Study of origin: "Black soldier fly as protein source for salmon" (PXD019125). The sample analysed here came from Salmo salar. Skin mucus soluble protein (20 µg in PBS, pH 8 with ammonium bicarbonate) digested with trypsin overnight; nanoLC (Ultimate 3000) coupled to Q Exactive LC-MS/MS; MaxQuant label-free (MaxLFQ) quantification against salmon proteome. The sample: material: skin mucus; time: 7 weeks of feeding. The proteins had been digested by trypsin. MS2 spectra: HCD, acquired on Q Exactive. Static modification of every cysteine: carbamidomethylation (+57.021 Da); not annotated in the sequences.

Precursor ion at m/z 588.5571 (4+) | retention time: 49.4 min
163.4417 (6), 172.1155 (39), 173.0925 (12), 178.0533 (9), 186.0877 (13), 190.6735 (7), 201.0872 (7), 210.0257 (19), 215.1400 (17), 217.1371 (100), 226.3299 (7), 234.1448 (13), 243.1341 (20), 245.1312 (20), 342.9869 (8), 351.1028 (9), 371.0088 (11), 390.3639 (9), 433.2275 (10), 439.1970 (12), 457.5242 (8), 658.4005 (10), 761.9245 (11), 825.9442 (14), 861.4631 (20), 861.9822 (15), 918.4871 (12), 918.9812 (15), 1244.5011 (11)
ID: MLEAANAELELKIRQFMESK
Confidence: 0.90
Theoretical neutral mass: 2350.2025 Da
Mass error: -1.4 ppm
Explained intensity: 57%
Cleavages seen: 5 of 19
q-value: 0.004
Residues whose order the peaks leave open: M1-L2, E3-A5, E8-E18, S19-K20
Peaks accounted for:
y3-H2O 2+	173.0925
internal-AN	186.0877
internal-EA	201.0872
internal-LE-CO	215.1400
a2	217.1371
y2	234.1448
internal-LE	243.1341
b2	245.1312
y13 2+	825.9442
y14 2+	861.4631
y15 2+	918.4871
y15 2+ iso1	918.9812